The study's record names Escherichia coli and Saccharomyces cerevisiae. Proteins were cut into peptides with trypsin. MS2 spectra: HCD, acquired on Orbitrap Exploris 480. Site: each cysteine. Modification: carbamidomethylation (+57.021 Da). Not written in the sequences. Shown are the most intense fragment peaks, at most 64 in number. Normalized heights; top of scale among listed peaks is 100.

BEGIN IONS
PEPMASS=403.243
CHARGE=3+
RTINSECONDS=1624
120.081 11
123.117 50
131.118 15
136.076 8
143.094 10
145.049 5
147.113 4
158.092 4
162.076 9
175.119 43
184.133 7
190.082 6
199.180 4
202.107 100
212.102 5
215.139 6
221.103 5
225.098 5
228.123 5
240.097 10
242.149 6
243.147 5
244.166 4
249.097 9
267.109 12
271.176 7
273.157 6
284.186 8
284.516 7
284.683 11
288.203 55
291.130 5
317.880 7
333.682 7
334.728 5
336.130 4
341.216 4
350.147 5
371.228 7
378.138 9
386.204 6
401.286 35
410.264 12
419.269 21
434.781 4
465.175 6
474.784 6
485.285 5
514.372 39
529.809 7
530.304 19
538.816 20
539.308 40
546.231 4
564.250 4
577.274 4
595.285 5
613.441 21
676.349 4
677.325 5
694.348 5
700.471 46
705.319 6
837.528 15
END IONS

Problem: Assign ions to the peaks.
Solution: y1-NH3 = 158.09; y1 = 175.12; internal HS = 225.10; b2 = 242.15; internal EH-H2O = 249.10; internal EH = 267.11; y2-NH3 = 271.18; y2 = 288.20; y3 = 401.29; y7-H2O^2 = 410.26; y7^2 = 419.27; y8-H2O^2 = 474.78; y4 = 514.37; y9-H2O^2 = 538.82; y9-NH3^2 = 539.31; b5-H2O = 577.27; b5 = 595.29; y5 = 613.44; b6-NH3 = 677.33; b6 = 694.35; y6 = 700.47; y7 = 837.53

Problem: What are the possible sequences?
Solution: LQEHSVILIR [99%]

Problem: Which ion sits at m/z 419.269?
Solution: Identity of m/z 419.269: y7^2 - the last 7 residues (HSVILIR), charge 2+.